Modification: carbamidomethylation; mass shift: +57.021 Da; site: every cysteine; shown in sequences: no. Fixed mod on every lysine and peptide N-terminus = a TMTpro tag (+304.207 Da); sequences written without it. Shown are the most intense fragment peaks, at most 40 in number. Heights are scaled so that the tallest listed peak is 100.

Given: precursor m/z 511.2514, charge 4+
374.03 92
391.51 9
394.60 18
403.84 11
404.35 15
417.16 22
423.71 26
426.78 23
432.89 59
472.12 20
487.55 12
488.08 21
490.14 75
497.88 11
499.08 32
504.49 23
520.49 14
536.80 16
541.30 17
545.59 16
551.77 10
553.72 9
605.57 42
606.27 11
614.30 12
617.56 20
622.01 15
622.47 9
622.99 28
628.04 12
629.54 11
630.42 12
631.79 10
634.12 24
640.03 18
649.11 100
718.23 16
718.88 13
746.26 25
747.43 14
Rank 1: QRPQEEHSPEESER
ID confidence: 0.99
Alternatives: none
Mods: only the fixed ones | Chemical formula: C77[13C]7H133N25[15N]2O32 | Matched intensity: 39% | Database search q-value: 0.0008 | Protein: Large ribosomal subunit protein mL40 (Mrpl40, Q9Z2Q5) | Taxon: Mus musculus | Residues the ladder does not order: Q1-E6, E10-R14
Peak assignments:
374.03 92 y3-NH3 or y6 2+
391.51 9 ?
394.60 18 ?
403.84 11 ?
404.35 15 ?
417.16 22 y7 2+
423.71 26 ?
426.78 23 ?
432.89 59 b8 3+ or b1
472.12 20 ?
487.55 12 ?
488.08 21 ?
490.14 75 ?
497.88 11 ?
499.08 32 ?
504.49 23 ?
520.49 14 ?
536.80 16 b6 2+
541.30 17 ?
545.59 16 ?
551.77 10 ?
553.72 9 ?
605.57 42 b7 2+
606.27 11 ?
614.30 12 ?
617.56 20 ?
622.01 15 ?
622.47 9 ?
622.99 28 ?
628.04 12 ?
629.54 11 ?
630.42 12 ?
631.79 10 ?
634.12 24 ?
640.03 18 ?
649.11 100 y5
718.23 16 ?
718.88 13 ?
746.26 25 y6
747.43 14 y6 iso1

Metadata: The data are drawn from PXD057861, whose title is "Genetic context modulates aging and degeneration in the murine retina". The specimen is from Mus musculus. Half retinas extracted in methanol:acetonitrile:water, protein pellets resolubilized, reduced, alkylated, trypsin digested, C18 cleaned, TMTpro 16-plex labelled with pooled carrier; nanoLC 180 min on Orbitrap Eclipse with FAIMS, SPS MS3 real-time search, positive mode. Enzymatic digestion was performed using trypsin. Fragment spectra were generated by CID and measured on Orbitrap Eclipse. MS2 resolution: low (0.5 m/z tolerance).